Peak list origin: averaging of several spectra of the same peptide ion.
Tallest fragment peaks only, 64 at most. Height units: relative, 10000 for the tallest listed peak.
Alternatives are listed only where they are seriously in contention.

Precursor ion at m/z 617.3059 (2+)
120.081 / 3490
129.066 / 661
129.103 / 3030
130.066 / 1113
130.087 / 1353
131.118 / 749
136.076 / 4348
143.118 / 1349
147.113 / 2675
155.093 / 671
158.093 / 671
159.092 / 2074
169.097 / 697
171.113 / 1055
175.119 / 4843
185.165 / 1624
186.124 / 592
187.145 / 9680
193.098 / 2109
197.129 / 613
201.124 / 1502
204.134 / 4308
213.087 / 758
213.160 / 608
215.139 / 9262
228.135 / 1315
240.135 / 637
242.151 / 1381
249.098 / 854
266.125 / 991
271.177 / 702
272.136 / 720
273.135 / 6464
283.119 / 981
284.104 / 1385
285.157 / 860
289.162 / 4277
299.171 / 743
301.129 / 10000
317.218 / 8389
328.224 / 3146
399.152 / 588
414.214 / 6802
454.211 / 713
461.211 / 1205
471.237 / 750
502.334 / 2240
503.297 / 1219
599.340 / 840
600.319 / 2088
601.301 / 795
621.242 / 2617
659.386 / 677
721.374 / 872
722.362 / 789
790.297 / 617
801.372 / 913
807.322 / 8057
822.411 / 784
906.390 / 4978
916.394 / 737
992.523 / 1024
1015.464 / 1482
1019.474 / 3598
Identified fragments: 175.119 -> y1 +R, 289.162 -> y2 +N, 461.211 -> y4 +GD, 621.242 -> y5 +C[+57.0215], 807.322 -> y6 +W, 906.390 -> y7 +V, 1019.474 -> y8 +L, 215.139 -> b2 +TL, 328.224 -> b3 +L, 158.093 -> y1-NH3, 272.136 -> y2-NH3, 790.297 -> y6-NH3, 197.129 -> b2-H2O, 187.145 -> a2, 159.092 -> imm(W)
Best hit: TLLVWC[+57.0215]GDNR [firm]
Modifications: carbamidomethylation on C6
Chemical formula: C53H84N16O16S
Calculated mass: 1232.5972 Da
Intensity explained: 38%
Bonds covered: 7 of 9
Order not fixed by the main ion series: T1-L2, G7-D8

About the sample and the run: The sample comes from Escherichia coli. Fragmentation method: HCD.